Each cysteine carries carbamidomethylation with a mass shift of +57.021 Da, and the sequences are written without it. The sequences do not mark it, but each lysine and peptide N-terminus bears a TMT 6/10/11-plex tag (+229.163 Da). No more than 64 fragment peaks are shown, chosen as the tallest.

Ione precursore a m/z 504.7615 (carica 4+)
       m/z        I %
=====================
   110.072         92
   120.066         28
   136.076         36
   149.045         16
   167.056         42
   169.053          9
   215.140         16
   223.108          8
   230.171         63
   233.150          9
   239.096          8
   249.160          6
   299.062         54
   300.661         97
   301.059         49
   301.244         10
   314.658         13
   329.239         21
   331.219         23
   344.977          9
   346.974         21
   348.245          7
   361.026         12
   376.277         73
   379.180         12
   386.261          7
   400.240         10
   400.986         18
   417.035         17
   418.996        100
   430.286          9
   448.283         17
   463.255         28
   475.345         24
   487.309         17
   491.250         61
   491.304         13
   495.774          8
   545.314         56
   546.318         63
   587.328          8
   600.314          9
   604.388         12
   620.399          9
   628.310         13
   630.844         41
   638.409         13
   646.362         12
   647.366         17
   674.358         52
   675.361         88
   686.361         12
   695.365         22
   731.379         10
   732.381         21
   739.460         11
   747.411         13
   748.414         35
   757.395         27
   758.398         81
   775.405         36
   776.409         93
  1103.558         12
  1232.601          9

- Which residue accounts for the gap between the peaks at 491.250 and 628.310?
  It works out to 137.060, which fits histidine (H) (residue mass 137.059).

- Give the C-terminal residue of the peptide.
  K = lysine.

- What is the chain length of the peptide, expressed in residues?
  Residues: 12.

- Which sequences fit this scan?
  TCHESYNRTYVK 0.90

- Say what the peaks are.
  y1 = 376.28, y2 = 475.35, y3 = 638.41, y4 = 739.46, y5²⁺ = 448.28, b1 = 331.22, b2 = 491.25, b3 = 628.31, b3²⁺ = 314.66, b4²⁺ = 379.18, y3-H2O = 620.40, y9-NH3²⁺ = 686.36, a2 = 463.26, a3 = 600.31, Imm-H = 110.07, Imm-Y = 136.08, intact tag = 230.17

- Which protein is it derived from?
  Mannosyl-oligosaccharide 1,2-alpha-mannosidase IA (Man1a1, P45700), residues 509 to 520.

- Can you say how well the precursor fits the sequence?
  Theory gives m/z 504.7648; the error is then -6.5 ppm.

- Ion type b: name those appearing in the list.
  b1, b2, b3 and b4.